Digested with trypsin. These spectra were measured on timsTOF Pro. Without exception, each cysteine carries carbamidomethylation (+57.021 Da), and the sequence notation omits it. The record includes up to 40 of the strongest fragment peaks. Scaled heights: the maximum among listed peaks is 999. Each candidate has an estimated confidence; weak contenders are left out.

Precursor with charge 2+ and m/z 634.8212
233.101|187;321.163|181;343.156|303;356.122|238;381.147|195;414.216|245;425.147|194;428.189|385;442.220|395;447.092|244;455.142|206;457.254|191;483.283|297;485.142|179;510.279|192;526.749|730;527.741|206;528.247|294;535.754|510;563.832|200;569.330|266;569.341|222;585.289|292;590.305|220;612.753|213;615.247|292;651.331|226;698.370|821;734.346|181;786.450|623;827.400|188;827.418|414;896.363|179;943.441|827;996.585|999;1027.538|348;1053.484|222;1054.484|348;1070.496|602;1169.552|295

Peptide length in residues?
The peptide has 11 residues.

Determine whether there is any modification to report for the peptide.
The answer is no.

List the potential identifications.
VVQDEEITAHK, probability 0.99

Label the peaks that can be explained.
343.156: int. VQD, 414.216: y7 2+, 442.220: b4, 526.749: y9-H2O 2+, 535.754: y9 2+, 569.341: y5, 585.289: y10 2+, 698.370: y6, 827.418: y7, 1053.484: y9-NH3, 1070.496: y9, 1169.552: y10

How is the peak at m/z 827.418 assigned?
m/z 827.418 = y7; the last 7 residues (EEITAHK), charge 1+.

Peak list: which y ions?
y5, y6, y7, y9 and y10.

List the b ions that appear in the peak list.
b4.